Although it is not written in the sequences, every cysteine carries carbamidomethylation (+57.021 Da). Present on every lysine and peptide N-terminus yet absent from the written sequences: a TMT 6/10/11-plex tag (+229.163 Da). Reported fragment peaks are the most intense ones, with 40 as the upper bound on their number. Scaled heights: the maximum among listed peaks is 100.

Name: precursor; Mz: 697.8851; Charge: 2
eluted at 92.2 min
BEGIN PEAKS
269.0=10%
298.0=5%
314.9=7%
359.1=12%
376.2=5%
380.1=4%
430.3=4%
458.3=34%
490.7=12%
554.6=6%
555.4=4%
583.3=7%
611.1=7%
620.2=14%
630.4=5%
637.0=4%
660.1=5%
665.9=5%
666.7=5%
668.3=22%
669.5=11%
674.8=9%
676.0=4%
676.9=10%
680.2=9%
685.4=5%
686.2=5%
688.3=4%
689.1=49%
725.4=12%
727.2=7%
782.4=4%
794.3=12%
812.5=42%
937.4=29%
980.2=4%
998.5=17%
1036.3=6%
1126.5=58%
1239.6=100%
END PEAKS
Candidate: EVPIGSWQLH, secure
Intensity explained: 75%
Bonds covered: 8 of 9
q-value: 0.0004
Protein match: Meprin A subunit beta (Mep1b, Q61847)
Protein positions: 380-389
Protein's organism: Mus musculus
Measured neutral mass: 1393.756 Da
Termini: one end was not made by the enzyme
Residues the ladder does not order: P3-I4
Peak identities: y_2 = 269.0; b_1 = 359.1; y_3-NH3 = 380.1; a_2 = 430.3; b_2 = 458.3; y_4 = 583.3; b_4 = 668.3; b_4 M+1 = 669.5; precursor-H2O++ = 689.1; b_5 = 725.4; y_6 = 727.2; b_6-H2O = 794.3; b_6 = 812.5; y_8 = 937.4; b_7 = 998.5; b_8 = 1126.5; b_9 = 1239.6

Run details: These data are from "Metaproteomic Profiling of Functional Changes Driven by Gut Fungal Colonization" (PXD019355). In terms of species, the sample is from Mus musculus. The sample: material: jejunal tissue. enzyme=trypsin. Tandem mass spectra were obtained on Orbitrap Fusion Lumos by means of CID fragmentation. Low-resolution MS/MS; allow 0.5 m/z on fragment masses.